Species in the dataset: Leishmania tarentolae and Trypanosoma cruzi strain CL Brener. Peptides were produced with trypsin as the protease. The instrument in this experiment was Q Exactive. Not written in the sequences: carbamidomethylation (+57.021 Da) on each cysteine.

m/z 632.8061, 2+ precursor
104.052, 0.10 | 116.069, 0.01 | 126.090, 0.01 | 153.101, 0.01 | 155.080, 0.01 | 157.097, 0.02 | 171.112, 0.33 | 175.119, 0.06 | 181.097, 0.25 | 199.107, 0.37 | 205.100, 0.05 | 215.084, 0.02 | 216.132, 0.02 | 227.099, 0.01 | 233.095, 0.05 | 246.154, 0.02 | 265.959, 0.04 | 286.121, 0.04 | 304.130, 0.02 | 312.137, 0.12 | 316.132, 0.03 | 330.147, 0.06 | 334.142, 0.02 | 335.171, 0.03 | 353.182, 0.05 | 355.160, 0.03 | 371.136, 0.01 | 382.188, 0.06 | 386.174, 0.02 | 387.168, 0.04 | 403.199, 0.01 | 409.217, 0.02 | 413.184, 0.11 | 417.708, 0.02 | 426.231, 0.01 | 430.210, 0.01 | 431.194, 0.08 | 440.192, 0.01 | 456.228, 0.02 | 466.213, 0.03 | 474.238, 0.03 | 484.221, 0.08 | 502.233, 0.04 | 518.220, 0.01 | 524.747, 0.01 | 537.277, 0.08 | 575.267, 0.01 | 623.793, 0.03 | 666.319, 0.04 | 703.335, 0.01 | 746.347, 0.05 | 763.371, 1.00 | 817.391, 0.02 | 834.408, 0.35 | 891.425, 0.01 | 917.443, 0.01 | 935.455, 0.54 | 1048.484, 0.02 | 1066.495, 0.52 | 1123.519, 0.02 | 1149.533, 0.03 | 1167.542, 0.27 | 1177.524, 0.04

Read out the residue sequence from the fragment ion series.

Taking the precursor at m/z 632.8061 with its charge of 2+, we get a neutral mass of 1263.598 Da.

y ions: C-terminus first, starting mass water plus a proton (19.018):
y1 175.119: +156.101 = R
y2 246.154: +71.035 = A
y3 409.217: +163.063 = Y
y4 537.277: +128.060 = Q
y5 666.319: +129.042 = E
y6 763.371: +97.052 = P
y7 834.408: +71.037 = A
y8 935.455: +101.047 = T
y9 1066.495: +131.040 = M
y10 1167.542: +101.047 = T
Spacing between the final y ion and MH+: 97.06 = P

b fragments, read from the N-terminus, starting with one proton (1.007):
b2 199.107: +198.100 = a gap (could be P + T, in either order)
b3 330.147: +131.040 = M
b4 431.194: +101.047 = T
b5 502.233: +71.039 = A

Calculated mass 1263.592 Da; matched peptide PTMTAPEQYAR.

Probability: 99%
What each peak is: 175.12 -> y(1), 246.15 -> y(2), 409.22 -> y(3), 537.28 -> y(4), 666.32 -> y(5), 763.37 -> y(6), 382.19 -> y(6)^2+, 834.41 -> y(7), 417.71 -> y(7)^2+, 935.46 -> y(8), 1066.50 -> y(9), 1167.54 -> y(10), 199.11 -> b(2), 330.15 -> b(3), 431.19 -> b(4), 502.23 -> b(5), 746.35 -> y(6)-NH3, 917.44 -> y(8)-H2O, 1048.48 -> y(9)-H2O, 524.75 -> y(9)-H2O^2+, 1149.53 -> y(10)-H2O, 575.27 -> y(10)-H2O^2+, 181.10 -> b(2)-H2O, 312.14 -> b(3)-H2O, 413.18 -> b(4)-H2O, 484.22 -> b(5)-H2O, 171.11 -> a(2), 403.20 -> a(4), 474.24 -> a(5), 623.79 -> parent-H2O^2+, 205.10 -> int TM-CO, 215.08 -> int TM-H2O, 233.10 -> int TM, 286.12 -> int MTA-H2O, 304.13 -> int MTA, 316.13 -> int TMT-H2O, 334.14 -> int TMT, 355.16 -> int PEQ, 518.22 -> int PEQY, 104.05 -> imm M